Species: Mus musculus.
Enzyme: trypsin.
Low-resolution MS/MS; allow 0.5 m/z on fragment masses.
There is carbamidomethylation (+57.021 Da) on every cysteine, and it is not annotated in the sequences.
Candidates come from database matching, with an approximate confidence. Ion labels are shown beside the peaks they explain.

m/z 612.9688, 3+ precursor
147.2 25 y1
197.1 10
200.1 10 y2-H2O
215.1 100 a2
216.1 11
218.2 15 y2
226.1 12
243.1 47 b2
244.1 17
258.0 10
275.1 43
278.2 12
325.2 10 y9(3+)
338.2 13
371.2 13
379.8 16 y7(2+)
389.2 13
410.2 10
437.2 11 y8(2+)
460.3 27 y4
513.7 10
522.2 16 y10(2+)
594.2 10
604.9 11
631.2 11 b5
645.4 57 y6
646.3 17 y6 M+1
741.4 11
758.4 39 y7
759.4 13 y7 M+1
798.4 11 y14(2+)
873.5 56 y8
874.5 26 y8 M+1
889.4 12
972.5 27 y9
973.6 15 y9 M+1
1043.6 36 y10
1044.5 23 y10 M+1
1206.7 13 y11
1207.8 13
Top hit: LENCNYAVDLGKNQAK (confidence 99%)
Monoisotopic mass: 1835.8836 Da
Error: +0.5 ppm
Cleavages seen: 10 of 15
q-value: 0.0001
Protein's organism: Mus musculus
Observed mass: 1835.885 Da
Residues the ladder does not order: L1-E2, N3-N5, G11-K12, N13-Q14